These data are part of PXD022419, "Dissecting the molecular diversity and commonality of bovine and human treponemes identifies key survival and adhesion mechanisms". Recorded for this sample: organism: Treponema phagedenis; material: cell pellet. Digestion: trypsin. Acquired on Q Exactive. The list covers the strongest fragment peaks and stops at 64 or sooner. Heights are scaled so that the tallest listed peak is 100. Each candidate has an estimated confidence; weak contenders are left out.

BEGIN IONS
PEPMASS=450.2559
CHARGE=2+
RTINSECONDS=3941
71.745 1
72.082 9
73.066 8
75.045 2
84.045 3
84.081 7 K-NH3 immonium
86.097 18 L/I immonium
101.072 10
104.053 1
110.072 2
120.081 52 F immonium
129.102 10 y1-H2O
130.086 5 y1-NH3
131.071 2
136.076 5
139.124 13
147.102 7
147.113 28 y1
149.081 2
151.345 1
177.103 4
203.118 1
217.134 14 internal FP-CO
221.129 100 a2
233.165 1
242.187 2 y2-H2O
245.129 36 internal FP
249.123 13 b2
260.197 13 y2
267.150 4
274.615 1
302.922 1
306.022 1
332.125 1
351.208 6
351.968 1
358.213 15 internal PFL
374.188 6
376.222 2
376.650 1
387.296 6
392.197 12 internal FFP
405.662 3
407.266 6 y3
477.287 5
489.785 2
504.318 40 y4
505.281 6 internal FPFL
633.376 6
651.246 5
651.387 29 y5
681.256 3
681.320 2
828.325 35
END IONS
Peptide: TFFPFLK
ID confidence: 99%
Mods: none
Share of listed intensity explained: 71%
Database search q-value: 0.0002
Protein: Glycosyltransferase (FUT82_00125, A0A0B7GTY2)
Location: 280-286
Residues the ladder does not order: T1-F2